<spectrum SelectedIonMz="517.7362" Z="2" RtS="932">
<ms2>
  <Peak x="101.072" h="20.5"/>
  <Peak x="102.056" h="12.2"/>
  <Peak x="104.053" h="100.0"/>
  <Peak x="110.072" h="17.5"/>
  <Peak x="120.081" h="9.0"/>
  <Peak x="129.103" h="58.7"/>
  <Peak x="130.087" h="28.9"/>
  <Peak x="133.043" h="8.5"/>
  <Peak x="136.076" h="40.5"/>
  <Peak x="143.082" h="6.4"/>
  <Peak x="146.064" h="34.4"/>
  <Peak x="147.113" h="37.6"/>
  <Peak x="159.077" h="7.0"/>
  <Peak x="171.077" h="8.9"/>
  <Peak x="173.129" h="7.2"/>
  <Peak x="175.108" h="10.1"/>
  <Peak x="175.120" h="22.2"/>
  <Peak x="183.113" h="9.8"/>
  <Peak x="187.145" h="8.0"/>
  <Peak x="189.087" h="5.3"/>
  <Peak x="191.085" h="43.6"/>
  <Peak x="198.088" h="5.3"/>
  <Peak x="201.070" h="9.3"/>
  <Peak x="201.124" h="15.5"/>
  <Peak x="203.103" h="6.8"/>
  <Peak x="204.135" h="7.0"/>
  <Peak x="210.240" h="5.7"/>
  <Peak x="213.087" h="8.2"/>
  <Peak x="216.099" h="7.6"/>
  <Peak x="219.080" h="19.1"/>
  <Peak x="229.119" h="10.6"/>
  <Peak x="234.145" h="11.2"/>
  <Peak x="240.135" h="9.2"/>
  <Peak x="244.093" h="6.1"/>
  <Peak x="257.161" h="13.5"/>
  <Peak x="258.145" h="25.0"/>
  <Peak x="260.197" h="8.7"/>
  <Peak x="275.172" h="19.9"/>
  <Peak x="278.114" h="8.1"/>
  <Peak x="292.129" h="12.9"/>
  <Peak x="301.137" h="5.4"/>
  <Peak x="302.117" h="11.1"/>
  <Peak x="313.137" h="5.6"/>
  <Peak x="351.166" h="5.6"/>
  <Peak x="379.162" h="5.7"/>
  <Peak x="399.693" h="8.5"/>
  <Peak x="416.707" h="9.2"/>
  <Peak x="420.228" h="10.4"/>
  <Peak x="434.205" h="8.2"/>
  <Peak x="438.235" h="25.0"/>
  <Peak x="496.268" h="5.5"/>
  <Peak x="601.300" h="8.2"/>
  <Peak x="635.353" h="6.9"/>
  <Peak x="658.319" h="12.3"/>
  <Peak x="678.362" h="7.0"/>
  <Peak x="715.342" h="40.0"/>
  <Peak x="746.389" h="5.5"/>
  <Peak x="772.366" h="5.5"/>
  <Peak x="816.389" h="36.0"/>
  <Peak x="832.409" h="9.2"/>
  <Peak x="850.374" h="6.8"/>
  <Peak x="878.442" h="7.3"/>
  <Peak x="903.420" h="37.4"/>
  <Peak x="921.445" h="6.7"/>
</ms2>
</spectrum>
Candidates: {"MSTGGYYQK": 0.99}
Modified residues: none; Error: +3.8 ppm; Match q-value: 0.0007; Source protein: (S)-3-amino-2-methylpropionate transaminase (LOC116302375, A0A6P8IM98); Residues: 356-364; Measured neutral mass: 1033.458 Da; Residues whose order the peaks leave open: none
Explained peaks:
104.053,imm. M
129.103,y1-H2O
191.085,a2
136.076,imm. Y
715.342,y6
147.113,y1
903.420,y8
816.389,y7
130.087,y1-NH3
258.145,y2-NH3
438.235,y3
101.072,imm. Q
275.172,y2
219.080,b2
257.161,y2-H2O
292.129,a3
658.319,y5
302.117,b3-H2O
420.228,y3-H2O
201.070,b2-H2O
171.077,ST-H2O internal
399.693,y7-H2O(2+)
601.300,y4
278.114,GGY internal
216.099,TGG internal
159.077,TG internal
379.162,TGGY internal
189.087,ST internal
198.088,TGG-H2O internal

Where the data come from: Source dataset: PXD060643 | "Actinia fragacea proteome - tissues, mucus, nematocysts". Taxonomy: Actinia fragacea. Proteins were subjected to digestion with trypsin. Data were collected with HCD fragmentation on Q Exactive HF.